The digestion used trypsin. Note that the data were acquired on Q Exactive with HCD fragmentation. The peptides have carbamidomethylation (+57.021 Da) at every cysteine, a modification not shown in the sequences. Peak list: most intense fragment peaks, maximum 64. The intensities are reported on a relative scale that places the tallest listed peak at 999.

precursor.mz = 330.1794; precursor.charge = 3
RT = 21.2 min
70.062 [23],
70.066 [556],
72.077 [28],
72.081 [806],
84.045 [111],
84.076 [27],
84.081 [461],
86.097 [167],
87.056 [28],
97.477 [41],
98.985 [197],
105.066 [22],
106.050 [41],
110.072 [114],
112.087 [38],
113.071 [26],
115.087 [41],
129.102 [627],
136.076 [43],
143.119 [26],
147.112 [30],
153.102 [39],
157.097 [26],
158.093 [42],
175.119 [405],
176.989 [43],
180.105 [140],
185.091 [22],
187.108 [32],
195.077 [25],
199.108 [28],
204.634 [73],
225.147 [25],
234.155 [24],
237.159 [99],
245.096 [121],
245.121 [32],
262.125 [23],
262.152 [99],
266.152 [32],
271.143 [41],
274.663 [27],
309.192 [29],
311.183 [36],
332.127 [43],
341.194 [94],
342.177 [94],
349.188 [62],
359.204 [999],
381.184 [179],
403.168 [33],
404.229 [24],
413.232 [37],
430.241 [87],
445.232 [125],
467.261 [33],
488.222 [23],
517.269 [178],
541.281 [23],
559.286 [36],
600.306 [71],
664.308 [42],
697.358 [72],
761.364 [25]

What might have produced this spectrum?
VKPM(ox)SAPSR (prob. 99%)

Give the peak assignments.
70.066 -> imm. P; 72.081 -> imm. V; 84.081 -> imm. K-17; 112.087 -> imm. R-17; 157.097 -> internal PS-28; 158.093 -> y(1)-17; 175.119 -> y(1); 180.105 -> y(3)^2; 185.091 -> internal PS; 245.096 -> internal PM(ox); 245.121 -> y(2)-17; 262.152 -> y(2); 271.143 -> b(5)-18^2; 332.127 -> internal PM(ox)S; 341.194 -> y(3)-18; 342.177 -> y(3)-17; 349.188 -> y(7)-64^2; 359.204 -> y(3); 381.184 -> y(7)^2; 403.168 -> internal PM(ox)SA; 413.232 -> y(8)-64^2; 430.241 -> y(4); 445.232 -> y(8)^2; 517.269 -> y(5); 541.281 -> b(5)-18; 559.286 -> b(5); 600.306 -> y(6)-64; 664.308 -> y(6); 697.358 -> y(7)-64; 761.364 -> y(7)

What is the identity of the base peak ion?
The peak at m/z 359.204 is the ion y(3), which here means the last 3 residues (PSR), charge 1+.

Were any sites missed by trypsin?
No missed sites.

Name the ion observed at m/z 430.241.
Assignment for m/z 430.241: y(4), i.e. the last 4 residues (APSR), charge 1+.

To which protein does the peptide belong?
Microtubule-associated protein 4 (Map4, P27546), residues 862 to 870.